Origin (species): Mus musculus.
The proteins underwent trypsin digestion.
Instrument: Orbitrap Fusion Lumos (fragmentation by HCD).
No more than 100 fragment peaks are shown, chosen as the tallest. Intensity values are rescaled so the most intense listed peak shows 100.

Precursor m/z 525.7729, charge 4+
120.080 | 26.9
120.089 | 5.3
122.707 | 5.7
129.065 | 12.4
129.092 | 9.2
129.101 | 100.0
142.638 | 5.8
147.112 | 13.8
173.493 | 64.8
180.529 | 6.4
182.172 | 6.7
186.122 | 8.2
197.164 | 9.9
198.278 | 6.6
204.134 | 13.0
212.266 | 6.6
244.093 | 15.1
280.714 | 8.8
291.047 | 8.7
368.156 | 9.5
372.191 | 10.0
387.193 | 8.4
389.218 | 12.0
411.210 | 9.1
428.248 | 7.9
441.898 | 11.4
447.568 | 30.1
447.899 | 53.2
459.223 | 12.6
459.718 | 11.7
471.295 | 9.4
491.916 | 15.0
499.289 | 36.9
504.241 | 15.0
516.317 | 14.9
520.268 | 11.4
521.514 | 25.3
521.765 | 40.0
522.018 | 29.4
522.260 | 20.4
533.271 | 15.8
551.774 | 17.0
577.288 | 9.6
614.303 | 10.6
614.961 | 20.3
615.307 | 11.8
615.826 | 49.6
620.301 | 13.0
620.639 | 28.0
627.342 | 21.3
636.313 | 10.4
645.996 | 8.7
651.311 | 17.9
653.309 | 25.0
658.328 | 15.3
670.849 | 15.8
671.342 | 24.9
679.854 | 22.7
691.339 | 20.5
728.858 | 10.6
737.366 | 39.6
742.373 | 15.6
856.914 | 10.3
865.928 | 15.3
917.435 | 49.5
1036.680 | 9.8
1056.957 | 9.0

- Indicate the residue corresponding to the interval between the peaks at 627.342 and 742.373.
  That is a gap of 115.031, so it matches asparagine (N) with deamidation (residue mass 115.027).

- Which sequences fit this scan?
  KIEGAQN(+0.98)QGKKPEGTSNQGK
Conf.: 0.99

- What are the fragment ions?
    129.10 y1-H2O+
  615.83 y12++
  917.44 y9+
  521.77 precursor-NH3++++ M+1
  737.37 y14++
  499.29 b5+
  522.02 precursor-NH3++++ M+2
  620.64 y18+++ M+1
  521.51 precursor-NH3++++
  671.34 y13-NH3++
  679.85 y13++
  627.34 b6+
  691.34 y7+
  533.27 y5+
  670.85 y13-H2O++
  742.37 b7+
  491.92 y14+++
  147.11 y1+
  204.13 y2+
  620.30 y18+++
  459.22 y9++
  728.86 y14-NH3++
  856.91 y17-NH3++
  577.29 y17+++
  471.30 a5+
  186.12 y2-H2O+
  428.25 b4+

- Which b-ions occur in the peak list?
  b4, b5, b6 and b7.

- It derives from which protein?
  Ribosome-binding protein 1 (Rrbp1, Q99PL5), residues 431 to 450.

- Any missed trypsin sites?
  Total missed: 2 (after K1 and K10).

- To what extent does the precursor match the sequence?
  m/z calculated: 525.7725. Resulting error: +0.8 ppm.